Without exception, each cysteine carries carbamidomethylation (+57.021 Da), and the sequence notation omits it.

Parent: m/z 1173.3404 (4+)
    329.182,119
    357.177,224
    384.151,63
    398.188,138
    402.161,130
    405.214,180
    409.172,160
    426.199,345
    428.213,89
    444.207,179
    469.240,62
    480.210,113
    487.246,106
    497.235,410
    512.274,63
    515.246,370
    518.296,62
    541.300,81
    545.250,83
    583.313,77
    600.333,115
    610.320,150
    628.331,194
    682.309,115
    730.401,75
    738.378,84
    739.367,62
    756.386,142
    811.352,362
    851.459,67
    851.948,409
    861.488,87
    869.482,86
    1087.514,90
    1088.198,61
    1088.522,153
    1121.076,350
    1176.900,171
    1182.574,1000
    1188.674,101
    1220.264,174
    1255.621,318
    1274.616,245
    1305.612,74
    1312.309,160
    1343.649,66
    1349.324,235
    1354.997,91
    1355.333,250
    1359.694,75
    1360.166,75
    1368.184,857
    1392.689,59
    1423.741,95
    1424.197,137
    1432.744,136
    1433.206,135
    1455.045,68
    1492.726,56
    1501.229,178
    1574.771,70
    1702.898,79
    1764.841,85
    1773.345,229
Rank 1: SAGLDAIQIYIPWNFHEPKPGDYLFDNERDVVEFINLAQR
Confidence: 0.90
Other possibilities: nothing close
Modified residues: none
Elemental formula: C216H317N55O63
Calculated mass: 4689.3292 Da
Precursor error: +0.7 ppm
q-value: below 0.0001
Taxon: Echinococcus multilocularis
Measured neutral mass: 4689.332 Da
Residues whose order the peaks leave open: S1-L4, P12-W13, H16-E17, P18-K19, P20-D22, Y23-D26, N27-E28, R29-D30, V31-E33, F34-R40
Annotation: 329.182 (b_4), 357.177 (internal AGLD), 405.214 (internal QIY), 426.199 (b_5-H2O), 428.213 (internal DAIQ), 444.207 (b_5), 487.246 (a_6), 497.235 (b_6-H2O), 515.246 (b_6), 518.296 (internal IQIY), 545.250 (internal PWNF), 600.333 (a_7), 610.320 (b_7-H2O), 628.331 (b_7), 682.309 (internal PWNFH), 730.401 (y_12^2+), 738.378 (b_8-H2O), 739.367 (b_8-NH3), 756.386 (b_8), 811.352 (internal PWNFHE), 851.459 (b_9-H2O), 851.948 (y_14^2+), 861.488 (y_7), 869.482 (b_9), 1088.198 (y_27^3+), 1121.076 (y_18^2+), 1182.574 (y_29^3+), 1188.674 (y_10), 1220.264 (y_30^3+), 1255.621 (y_21^2+), 1274.616 (y_31^3+), 1312.309 (y_32^3+), 1354.997 (y_33^3+), 1355.333 (y_33^3+ iso1), 1359.694 (y_23-NH3^2+), 1368.184 (y_23^2+), 1392.689 (y_34^3+), 1424.197 (y_24-NH3^2+), 1492.726 (y_25-NH3^2+), 1501.229 (y_25^2+), 1574.771 (y_26^2+), 1702.898 (y_14), 1764.841 (y_29-NH3^2+), 1773.345 (y_29^2+)

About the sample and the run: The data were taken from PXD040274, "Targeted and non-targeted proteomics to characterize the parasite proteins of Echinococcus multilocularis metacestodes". Sample from Echinococcus multilocularis. Experimental condition: material: metacestode vesicle tissue; method: nanoLC C18, Q Exactive, data-dependent label-free. Digested with trypsin. The fragmentation method was HCD.